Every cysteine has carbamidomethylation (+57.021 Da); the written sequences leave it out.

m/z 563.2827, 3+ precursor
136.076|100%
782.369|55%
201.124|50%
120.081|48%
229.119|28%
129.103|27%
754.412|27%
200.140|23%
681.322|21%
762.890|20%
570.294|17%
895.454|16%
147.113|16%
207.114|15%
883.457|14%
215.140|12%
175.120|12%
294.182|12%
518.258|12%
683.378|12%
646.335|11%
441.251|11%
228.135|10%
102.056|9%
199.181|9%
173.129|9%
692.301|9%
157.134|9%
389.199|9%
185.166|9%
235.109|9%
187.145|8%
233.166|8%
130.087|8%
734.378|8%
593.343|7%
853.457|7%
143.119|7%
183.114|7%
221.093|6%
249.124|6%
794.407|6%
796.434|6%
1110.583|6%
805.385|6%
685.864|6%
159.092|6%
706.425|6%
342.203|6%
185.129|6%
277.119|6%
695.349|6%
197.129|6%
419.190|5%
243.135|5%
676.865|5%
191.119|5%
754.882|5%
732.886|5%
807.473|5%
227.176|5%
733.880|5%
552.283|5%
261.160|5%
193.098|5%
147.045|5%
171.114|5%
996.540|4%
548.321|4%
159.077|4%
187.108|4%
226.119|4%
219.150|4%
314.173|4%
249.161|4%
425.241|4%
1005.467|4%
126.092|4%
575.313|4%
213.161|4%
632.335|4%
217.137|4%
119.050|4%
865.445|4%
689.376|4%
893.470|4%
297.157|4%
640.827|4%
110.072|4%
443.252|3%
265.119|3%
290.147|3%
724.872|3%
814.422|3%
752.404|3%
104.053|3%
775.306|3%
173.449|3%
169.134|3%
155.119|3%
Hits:
  YGDNKNLEAIEFFK (near certain)
Modifications: none; Elemental formula: C78H114N18O24; Calculated monoisotopic mass: 1686.8253 Da; Precursor mass error: +0.6 ppm; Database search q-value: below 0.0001; Measured neutral mass: 1686.826 Da
Annotated peaks: 102.056 -> imm. E, 120.081 -> imm. F, 129.103 -> y1-H2O, 130.087 -> y1-NH3, 136.076 -> imm. Y, 147.113 -> y1, 193.098 -> a2, 221.093 -> b2, 294.182 -> y2, 314.173 -> internal LEA, 441.251 -> y3, 552.283 -> y4-H2O, 570.294 -> y4, 676.865 -> y11 2+, 683.378 -> y5, 692.301 -> b6, 734.378 -> y12 2+, 754.412 -> y6, 762.890 -> y13 2+, 805.385 -> b7, 865.445 -> y7-H2O, 883.457 -> y7, 996.540 -> y8, 1005.467 -> b9, 1110.583 -> y9
Probable co-eluting peptide: DLITYVEDR, 2+, precursor 562.28. Ions: 175.120 -> y1, 229.119 -> b2, 290.147 -> y2, 342.203 -> b3, 419.190 -> y3, 443.252 -> b4, 518.258 -> y4, 681.322 -> y5, 782.369 -> y6, 895.454 -> y7

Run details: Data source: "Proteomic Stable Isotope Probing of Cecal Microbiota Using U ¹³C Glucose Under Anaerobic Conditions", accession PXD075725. The sample: organism: mouse cecal microbiota; treatment: 100% U-13C glucose labelling; medium: deoxygenated M9 medium with 0.3 g/L sodium thioglycolate; setting: anaerobic incubation. The proteins had been digested by trypsin. The measurements used Orbitrap Fusion Lumos as the mass spectrometer and HCD for fragmentation.